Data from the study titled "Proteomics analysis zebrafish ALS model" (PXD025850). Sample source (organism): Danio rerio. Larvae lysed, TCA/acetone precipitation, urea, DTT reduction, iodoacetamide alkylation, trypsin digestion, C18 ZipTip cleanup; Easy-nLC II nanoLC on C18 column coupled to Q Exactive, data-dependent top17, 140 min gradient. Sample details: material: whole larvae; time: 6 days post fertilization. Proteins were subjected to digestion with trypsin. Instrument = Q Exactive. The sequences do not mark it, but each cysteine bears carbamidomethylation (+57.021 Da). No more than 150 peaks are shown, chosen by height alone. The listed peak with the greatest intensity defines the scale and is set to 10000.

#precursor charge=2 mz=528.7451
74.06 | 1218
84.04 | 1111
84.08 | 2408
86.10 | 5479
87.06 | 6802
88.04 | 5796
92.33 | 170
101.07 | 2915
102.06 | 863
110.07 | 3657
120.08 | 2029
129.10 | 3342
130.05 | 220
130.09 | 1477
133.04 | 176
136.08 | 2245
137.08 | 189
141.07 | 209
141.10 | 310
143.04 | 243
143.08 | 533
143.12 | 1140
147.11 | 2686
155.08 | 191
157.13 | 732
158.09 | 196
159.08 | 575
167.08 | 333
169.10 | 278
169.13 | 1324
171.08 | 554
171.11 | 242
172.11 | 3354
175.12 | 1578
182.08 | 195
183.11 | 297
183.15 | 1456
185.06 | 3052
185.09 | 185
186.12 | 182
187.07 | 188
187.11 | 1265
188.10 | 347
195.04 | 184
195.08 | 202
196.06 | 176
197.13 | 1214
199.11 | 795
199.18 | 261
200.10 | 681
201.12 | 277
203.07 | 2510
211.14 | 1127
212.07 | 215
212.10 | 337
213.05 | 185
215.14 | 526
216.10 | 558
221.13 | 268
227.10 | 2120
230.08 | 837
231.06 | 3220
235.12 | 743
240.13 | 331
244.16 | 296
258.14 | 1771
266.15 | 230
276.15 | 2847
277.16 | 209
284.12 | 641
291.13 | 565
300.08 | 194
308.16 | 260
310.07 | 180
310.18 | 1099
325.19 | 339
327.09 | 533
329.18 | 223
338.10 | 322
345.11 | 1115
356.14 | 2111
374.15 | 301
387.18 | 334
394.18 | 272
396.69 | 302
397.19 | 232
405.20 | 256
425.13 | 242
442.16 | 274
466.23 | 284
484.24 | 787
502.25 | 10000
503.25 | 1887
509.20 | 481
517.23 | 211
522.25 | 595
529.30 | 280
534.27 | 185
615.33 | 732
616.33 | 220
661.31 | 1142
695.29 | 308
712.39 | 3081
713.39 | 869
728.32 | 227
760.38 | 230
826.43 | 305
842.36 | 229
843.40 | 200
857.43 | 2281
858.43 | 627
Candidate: DDNPLPEEK
How sure: 99%
PTMs: none
Calculated monoisotopic mass: 1055.4771 Da
Intensity explained: 54%
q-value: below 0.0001
Organism: Danio rerio
Measured neutral mass: 1055.476 Da
Identified fragments: 84.04 imm(E-H2O); 84.08 imm(K-NH3); 86.10 imm(L/I); 87.06 imm(N); 88.04 a1; 102.06 imm(E); 129.10 y1-H2O; 130.09 y1-NH3; 147.11 y1; 203.07 a2; 213.05 b2-H2O; 231.06 b2; 258.14 y2-H2O; 276.15 y2; 277.16 y2 isotope; 325.19 internal NPL; 327.09 b3-H2O; 345.11 b3; 356.14 internal PEE; 387.18 y3-H2O; 405.20 y3; 425.13 b4-NH3; 442.16 b4; 484.24 y4-H2O; 502.25 y4; 503.25 y4 isotope; 615.33 y5; 712.39 y6; 713.39 y6 isotope; 826.43 y7